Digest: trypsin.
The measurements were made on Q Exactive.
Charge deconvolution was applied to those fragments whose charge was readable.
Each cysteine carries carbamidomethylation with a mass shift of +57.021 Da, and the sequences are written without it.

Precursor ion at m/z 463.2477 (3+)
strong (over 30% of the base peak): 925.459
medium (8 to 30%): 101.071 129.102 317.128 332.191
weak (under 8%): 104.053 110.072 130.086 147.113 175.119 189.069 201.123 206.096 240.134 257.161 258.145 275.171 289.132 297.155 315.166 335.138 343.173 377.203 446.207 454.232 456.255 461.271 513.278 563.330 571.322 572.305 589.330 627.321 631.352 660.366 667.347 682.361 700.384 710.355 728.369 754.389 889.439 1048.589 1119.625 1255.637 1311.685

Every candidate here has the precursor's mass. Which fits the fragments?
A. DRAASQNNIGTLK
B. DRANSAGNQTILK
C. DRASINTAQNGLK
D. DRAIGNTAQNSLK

Pick D, DRAIGNTAQNSLK. Matching the b and y ions to the spectrum gives 2 for A, 2 for B, 2 for C and 9 for D.

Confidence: 99%
Explained peaks:
147.113	y1+
461.271	y4+
589.330	y5+
660.366	y6+
343.173	b3+
456.255	b4+
513.278	b5+
627.321	b6+
728.369	b7+
129.102	y1-H2O+
130.086	y1-NH3+
571.322	y5-H2O+
572.305	y5-NH3+
710.355	b7-H2O+
101.071	imm. Q